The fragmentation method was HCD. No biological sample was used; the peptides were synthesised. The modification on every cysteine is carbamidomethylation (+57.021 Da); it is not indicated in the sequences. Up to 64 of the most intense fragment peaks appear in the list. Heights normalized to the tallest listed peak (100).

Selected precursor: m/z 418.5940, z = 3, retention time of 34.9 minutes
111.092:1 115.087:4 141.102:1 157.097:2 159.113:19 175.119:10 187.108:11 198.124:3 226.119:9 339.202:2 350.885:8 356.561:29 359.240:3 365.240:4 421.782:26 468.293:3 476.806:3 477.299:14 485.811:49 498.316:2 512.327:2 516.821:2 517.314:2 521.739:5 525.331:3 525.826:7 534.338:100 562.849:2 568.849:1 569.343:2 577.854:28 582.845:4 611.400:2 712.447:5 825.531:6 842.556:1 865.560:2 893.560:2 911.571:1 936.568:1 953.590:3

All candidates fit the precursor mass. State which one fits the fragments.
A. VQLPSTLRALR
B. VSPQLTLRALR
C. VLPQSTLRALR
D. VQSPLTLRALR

Choice B, VSPQLTLRALR.

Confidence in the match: confident, 99%
Peak annotations:
175.119	y1
359.240	y3
365.240	y6^2
842.556	y7
421.782	y7^2
485.811	y8^2
534.338	y9^2
356.561	y9^3
577.854	y10^2
187.108	b2
498.316	y4-17
611.400	y5-17
712.447	y6-17
825.531	y7-17
953.590	y8-17
476.806	y8-18^2
477.299	y8-17^2
525.331	y9-18^2
525.826	y9-17^2
568.849	y10-18^2
569.343	y10-17^2
159.113	a2
198.124	internal PQ-28
226.119	internal PQ
339.202	internal PQL